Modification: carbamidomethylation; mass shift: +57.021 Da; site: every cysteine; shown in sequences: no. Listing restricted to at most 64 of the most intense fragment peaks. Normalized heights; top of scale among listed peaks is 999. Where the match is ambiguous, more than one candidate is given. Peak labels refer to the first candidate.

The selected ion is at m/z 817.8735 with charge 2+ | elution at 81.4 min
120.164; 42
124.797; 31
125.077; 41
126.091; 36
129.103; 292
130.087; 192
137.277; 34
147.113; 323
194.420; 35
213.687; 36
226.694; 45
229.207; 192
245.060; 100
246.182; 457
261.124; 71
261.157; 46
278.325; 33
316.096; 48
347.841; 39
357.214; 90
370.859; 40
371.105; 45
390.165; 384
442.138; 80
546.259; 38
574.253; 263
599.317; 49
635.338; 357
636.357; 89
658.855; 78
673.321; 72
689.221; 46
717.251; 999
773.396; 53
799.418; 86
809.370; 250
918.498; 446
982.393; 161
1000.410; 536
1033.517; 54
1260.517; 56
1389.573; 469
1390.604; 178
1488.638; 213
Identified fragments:
129.103	y1-18
130.087	y1-17
147.113	y1
245.060	b2
246.182	y2
261.124	int(PY)
316.096	b3
357.214	y3-18
390.165	int(PYE)
574.253	int(PSPYE)
635.338	y5
673.321	int(PSPYEV)
717.251	b7
809.370	precursor-17^2
918.498	y8
982.393	b10-18
1000.410	b10
1033.517	y9
1260.517	b12
1389.573	b13
1488.638	b14
Leading candidate: M(+15.99)D(-18.01)ATANDVPSPYEVK
Confidence: 85%
Other contenders: none of these - 15%
Formula: C70H107N17O26S | Monoisotopic mass: 1633.7294 Da | Error: +1.9 ppm | Explained intensity: 81% | Bonds covered: 8 of 14 | Observed mass: 1633.732 Da | Stretches of unproven order: M1-D2, T4-N6, V8-S10, P11-Y12

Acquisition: The material is from Mus musculus. Conditions of this sample: material: primary hepatocytes; genotype: liver-specific Cluh knockout. The sample was digested using trypsin. Instrument used: Q Exactive. Fragmentation used: HCD.